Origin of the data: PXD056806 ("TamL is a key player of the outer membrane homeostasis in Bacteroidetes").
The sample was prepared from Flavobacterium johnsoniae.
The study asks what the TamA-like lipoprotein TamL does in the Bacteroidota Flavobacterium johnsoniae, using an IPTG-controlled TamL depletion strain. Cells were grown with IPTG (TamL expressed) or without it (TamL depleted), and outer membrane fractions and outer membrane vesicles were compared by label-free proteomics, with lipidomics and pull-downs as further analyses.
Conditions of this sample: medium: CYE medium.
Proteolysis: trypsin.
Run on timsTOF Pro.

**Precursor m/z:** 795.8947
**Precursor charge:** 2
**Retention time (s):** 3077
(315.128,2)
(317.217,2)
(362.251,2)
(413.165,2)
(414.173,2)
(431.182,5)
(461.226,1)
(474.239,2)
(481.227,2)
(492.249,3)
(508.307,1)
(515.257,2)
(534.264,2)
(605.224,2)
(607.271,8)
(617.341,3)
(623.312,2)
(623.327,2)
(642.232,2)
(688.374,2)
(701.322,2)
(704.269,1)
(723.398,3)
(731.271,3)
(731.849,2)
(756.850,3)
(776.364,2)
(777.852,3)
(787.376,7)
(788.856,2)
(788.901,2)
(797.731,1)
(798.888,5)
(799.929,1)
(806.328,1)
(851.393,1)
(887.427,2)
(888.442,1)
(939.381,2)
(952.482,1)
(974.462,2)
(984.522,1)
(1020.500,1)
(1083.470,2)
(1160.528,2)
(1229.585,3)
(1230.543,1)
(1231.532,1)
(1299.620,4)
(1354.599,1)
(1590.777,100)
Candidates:
#1 KYAEDFNTNFITK, probability 99%
Chemical formula: C73H107N17O23; Calculated mass: 1589.7726 Da; Mass error: +1.4 ppm; Intensity explained: 63%; Bond coverage: 7 of 12; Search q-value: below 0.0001; Measured neutral mass: 1589.775 Da; Order not shown by the fragments: A3-E4, F6-N7, T8-N9, I11-K13
Marked peaks: 474.239 b(4)-18, 492.249 b(4), 508.307 y(4), 607.271 b(5), 723.398 y(6), 731.849 y(12)(2+), 787.376 p-17(2+), 984.522 y(8), 1083.470 b(9), 1230.543 b(10), 1299.620 y(11), 1590.777 p